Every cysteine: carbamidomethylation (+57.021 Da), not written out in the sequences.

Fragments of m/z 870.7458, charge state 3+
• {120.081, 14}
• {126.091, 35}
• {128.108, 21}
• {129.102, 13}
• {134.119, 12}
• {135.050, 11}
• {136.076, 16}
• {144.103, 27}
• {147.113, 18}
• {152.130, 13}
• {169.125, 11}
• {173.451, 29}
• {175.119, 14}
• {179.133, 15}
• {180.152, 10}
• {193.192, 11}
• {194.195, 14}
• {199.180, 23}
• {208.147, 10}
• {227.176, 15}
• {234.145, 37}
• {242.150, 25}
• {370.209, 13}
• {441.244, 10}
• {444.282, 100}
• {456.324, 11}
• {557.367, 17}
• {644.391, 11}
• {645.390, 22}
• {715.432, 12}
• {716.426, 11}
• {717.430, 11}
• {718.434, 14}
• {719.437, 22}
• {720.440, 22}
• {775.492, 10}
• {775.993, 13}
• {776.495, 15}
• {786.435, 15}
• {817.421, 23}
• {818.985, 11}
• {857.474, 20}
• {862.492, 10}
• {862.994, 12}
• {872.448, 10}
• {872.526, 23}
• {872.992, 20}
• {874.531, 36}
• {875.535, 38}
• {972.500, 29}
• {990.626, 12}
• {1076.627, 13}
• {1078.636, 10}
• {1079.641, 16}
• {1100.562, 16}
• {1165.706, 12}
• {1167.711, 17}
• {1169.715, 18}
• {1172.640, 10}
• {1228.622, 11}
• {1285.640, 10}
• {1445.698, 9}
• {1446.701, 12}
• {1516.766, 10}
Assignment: IQQAGGYVSFNCGGAQDANDLPISK
How sure: 99%
Mods: only the fixed ones; Explained intensity: 34%
Peak labels: 120.081 = imm F; 129.102 = y1-H2O; 136.076 = imm Y; 147.113 = y1; 234.145 = y2; 242.150 = b2; 370.209 = b3; 441.244 = b4; 444.282 = y4; 557.367 = y5; 786.435 = y7; 817.421 = b8; 857.474 = y8; 972.500 = y9; 1100.562 = y10; 1228.622 = y12; 1285.640 = y13

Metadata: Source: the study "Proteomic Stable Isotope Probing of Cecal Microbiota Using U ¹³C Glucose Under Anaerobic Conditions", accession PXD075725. The protease here was trypsin. These are HCD spectra acquired on Orbitrap Fusion Lumos.